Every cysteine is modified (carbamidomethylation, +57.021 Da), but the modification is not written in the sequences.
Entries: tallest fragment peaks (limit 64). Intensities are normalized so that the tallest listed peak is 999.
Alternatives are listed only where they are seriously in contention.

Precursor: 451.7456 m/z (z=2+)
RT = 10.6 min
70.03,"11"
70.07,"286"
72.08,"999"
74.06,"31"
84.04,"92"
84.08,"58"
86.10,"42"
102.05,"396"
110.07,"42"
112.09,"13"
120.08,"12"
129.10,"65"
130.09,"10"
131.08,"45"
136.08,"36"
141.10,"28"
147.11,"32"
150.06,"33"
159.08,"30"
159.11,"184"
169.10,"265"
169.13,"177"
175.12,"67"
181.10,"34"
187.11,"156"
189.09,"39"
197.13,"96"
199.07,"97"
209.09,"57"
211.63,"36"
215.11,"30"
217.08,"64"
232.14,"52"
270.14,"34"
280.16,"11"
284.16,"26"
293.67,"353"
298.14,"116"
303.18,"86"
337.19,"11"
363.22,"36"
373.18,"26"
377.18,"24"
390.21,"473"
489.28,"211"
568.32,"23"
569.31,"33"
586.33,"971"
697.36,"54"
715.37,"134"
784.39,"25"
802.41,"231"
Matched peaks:
y1 +R 175.12
y2 +G 232.14
y3 +A 303.18
y4 +S 390.21
y5 +V 489.28
y6 +P 586.33
y6++ 293.67
y7 +E 715.37
y8 +S 802.41
b2 +VS 187.11
y2-NH3 215.11
y4-NH3 373.18
y6-H2O 568.32
y6-NH3 569.31
y7-H2O 697.36
y8-H2O 784.39
b2-H2O 169.10
b3-H2O 298.14
a2 159.11
internal SA-CO 131.08
internal SA 159.08
internal PV-CO 169.13
internal SE-CO 189.09
internal PV 197.13
internal SE-H2O 199.07
internal SE 217.08
internal PVS 284.16
immonium P 70.07
immonium V 72.08
immonium E-H2O 84.04
immonium E 102.05
immonium R-NH3 112.09
Possible sequences:
1. VSEPVSAGR selected as M+1, probability 0.90
Chemical formula: C37H64N12O14; Matched intensity: 90%; Bond coverage: 8 of 8; Precursor neutral mass: 901.477 Da (M+1 peak); Residues whose order the peaks leave open: none

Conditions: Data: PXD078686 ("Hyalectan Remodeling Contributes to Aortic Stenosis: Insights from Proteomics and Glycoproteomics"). The sample material stems from Homo sapiens. The sample: material: aortic valve leaflet; extract: 4 M guanidine hydrochloride extract (core matrisome), deglycosylated. Digestion enzyme: trypsin. The mass spectrometer used was Q Exactive HF, with HCD as the fragmentation method.